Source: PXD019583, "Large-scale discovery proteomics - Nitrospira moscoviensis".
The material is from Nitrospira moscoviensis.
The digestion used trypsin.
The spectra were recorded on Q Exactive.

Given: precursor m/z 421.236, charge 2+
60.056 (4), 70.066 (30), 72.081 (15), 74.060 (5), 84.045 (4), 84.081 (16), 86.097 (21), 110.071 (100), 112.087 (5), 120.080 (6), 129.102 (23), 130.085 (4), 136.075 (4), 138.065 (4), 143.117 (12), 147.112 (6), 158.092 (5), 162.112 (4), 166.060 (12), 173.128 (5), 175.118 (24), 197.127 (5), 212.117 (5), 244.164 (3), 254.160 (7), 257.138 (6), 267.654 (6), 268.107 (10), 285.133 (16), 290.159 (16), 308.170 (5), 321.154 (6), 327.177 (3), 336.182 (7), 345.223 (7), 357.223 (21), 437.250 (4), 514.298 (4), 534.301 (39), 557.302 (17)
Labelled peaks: 175.118 [y1 +R], 437.250 [y3 +VY], 534.301 [y4 +P], 267.654 [y4^2], 336.182 [y5^2 +H], 308.170 [b3 +GIH], 158.092 [y1-NH3], 321.154 [y2-NH3], 290.159 [b3-H2O], 143.117 [a2], 197.127 [int PV], 70.066 [P immonium], 72.081 [V immonium], 86.097 [L/I immonium], 110.071 [H immonium], 112.087 [R-NH3 immonium], 136.075 [Y immonium]
Assignment: GIHPVYR
Confidence in the match: highly likely, 95%
Mods: none | Chemical formula: C39H60N12O9 | Theoretical neutral mass: 840.4606 Da | Matched intensity: 61% | Protein's organism: Nitrospira moscoviensis